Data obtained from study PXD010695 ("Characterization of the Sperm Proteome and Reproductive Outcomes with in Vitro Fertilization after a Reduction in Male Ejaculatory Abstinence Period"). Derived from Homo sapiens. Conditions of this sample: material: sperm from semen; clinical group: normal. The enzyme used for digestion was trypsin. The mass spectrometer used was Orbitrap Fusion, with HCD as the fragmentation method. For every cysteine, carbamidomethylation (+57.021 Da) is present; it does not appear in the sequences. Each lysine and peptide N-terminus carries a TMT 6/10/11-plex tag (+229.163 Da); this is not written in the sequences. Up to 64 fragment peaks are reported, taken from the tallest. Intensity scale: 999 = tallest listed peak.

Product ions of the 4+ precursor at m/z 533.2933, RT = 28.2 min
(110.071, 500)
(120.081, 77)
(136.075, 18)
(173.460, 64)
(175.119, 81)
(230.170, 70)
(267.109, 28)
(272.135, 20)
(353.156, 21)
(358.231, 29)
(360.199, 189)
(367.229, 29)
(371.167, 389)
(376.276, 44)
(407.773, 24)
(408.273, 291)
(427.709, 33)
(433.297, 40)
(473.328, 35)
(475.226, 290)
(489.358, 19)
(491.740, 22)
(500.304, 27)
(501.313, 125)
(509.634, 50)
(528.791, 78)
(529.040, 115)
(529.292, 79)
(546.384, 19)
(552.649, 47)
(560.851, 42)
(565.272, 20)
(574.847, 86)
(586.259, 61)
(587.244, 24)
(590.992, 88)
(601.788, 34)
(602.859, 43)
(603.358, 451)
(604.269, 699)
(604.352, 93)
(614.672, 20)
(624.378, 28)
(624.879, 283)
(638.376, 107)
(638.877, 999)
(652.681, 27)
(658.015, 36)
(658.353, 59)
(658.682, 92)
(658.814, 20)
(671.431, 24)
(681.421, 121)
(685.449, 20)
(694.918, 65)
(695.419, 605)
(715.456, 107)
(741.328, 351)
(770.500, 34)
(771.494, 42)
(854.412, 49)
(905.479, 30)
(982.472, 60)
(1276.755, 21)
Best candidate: LKDWFGALHEDANR 0.99
PTMs: only the fixed ones
Molecular formula: C91[13C]8H150N24[15N]2O26
Intensity explained: 79%
Bond coverage: 11 of 13
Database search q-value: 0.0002
Protein match: Testican-1 (SPOCK1, Q08629)
Taxon: Homo sapiens
Observed mass: 2129.144 Da
Fragment matches: immonium H (110.071), immonium F (120.081), y1 (175.119), whole tag (230.170), internal HE (267.109), y2-NH3 (272.135), y3 (360.199), y6^2 (371.167), b3^2 (408.273), y7^2 (427.709), y4 (475.226), y9^2 (491.740), b4^2 (501.313), b9^3 (509.634), parent-H2O^4 (528.791), parent-NH3^4 (529.040), parent-NH3^4 M+1 (529.292), b10^3 (552.649), y10^2 (565.272), b5^2 (574.847), y5-H2O (586.259), y5-NH3 (587.244), b11^3 (590.992), b6^2 (603.358), y5 (604.269), b12^3 (614.672), b7^2 (638.877), b13^3 (652.681), b8^2 (695.419), y6 (741.328), y7 (854.412), y9 (982.472), b7 (1276.755)